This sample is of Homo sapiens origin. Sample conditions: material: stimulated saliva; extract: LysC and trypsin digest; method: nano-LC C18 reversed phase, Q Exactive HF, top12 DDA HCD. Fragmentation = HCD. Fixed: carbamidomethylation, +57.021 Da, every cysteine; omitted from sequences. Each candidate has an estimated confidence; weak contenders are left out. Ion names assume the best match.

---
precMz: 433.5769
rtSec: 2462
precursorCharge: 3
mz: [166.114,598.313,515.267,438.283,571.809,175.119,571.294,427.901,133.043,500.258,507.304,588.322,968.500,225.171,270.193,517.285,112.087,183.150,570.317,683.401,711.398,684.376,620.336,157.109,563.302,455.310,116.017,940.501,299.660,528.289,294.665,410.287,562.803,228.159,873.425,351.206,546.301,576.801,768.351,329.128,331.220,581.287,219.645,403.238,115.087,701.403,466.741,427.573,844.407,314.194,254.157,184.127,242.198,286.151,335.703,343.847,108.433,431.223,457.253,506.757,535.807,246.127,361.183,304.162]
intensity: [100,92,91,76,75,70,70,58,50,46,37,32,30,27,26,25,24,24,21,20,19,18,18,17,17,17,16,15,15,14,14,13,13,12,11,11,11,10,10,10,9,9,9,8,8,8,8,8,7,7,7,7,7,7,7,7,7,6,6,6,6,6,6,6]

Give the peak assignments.
- y1 +R, 175.119
- y2 +R, 331.220
- y2++, 166.114
- y4 +GE, 517.285
- y5 +A, 588.322
- y5++, 294.665
- y6 +I, 701.403
- y6++, 351.206
- y7++ +C, 431.223
- y8++ +A, 466.741
- y9++ +P, 515.267
- y9+++, 343.847
- y10++ +I, 571.809
- b2 +RI, 270.193
- b3++ +P, 184.127
- b4 +A, 438.283
- b4++, 219.645
- b5 +C, 598.313
- b5++, 299.660
- b6 +I, 711.398
- b9 +AGE, 968.500
- b10++ +R, 562.803
- y1-H2O, 157.109
- y2-NH3, 314.194
- y4-NH3, 500.258
- y5-NH3, 571.294
- y5-NH3++, 286.151
- y6-H2O, 683.401
- y6-NH3, 684.376
- y7-NH3, 844.407
- y9-NH3++, 506.757
- b5-NH3, 581.287
- a2, 242.198
- a4, 410.287
- a5, 570.317
- a9, 940.501
- precursor-H2O+++, 427.573
- precursor-NH3+++, 427.901
- internal-PAC, 329.128
- R-NH3 immonium, 112.087
- C(cam) immonium, 133.043
- b10++ M+1, 563.302

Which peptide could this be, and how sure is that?
RIPACIAGERR
Probability: 0.99